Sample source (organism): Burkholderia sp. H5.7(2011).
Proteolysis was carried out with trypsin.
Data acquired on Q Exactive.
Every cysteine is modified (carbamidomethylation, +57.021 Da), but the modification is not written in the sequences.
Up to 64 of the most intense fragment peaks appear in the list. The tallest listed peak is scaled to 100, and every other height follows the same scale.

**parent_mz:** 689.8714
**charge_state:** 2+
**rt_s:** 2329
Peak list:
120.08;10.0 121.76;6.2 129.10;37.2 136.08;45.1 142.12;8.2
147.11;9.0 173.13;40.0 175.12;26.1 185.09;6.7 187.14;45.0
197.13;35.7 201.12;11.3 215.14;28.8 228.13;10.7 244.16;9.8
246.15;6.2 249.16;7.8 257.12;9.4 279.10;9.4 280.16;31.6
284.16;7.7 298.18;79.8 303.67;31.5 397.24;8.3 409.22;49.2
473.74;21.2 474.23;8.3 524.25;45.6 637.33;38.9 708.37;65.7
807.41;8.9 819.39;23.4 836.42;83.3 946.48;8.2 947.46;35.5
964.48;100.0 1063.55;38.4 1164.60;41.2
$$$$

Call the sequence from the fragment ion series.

Precursor record: m/z 689.8714 | charge 2+ | neutral mass 1377.728 Da.

y ladder from the C-terminus, baseline water + proton = 19.018:
y1 175.12: +156.10 = R
y2 246.15: +71.03 = A
y3 409.22: +163.07 = Y
y4 524.25: +115.03 = D
y5 637.33: +113.08 = L/I
y6 708.37: +71.04 = A
y7 836.42: +128.05 = Q
y8 964.48: +128.06 = Q
y9 1063.55: +99.07 = V
y10 1164.60: +101.05 = T
Step from the last y ion to MH+: 214.14 = a gap (could be L/I + T, in either order)

Sequence with mass gaps: (214.14 Da)TVQQALDYAR. Any L could be I.

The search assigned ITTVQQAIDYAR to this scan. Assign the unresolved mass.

Gap 214.14 -> IT (214.132)
Peptide mass: 1377.725 Da (calculated).

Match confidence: 0.99
Annotated peaks: 175.12 y1, 246.15 y2, 409.22 y3, 524.25 y4, 637.33 y5, 708.37 y6, 836.42 y7, 964.48 y8, 1063.55 y9, 1164.60 y10, 215.14 b2, 819.39 y7-NH3, 946.48 y8-H2O, 947.46 y8-NH3, 473.74 y8-H2O 2+, 474.23 y8-NH3 2+, 197.13 b2-H2O, 298.18 b3-H2O, 397.24 b4-H2O, 187.14 a2, 173.13 internal TV-CO, 201.12 internal TV, 228.13 internal VQ, 257.12 internal QQ, 279.10 internal DY, 136.08 Imm-Y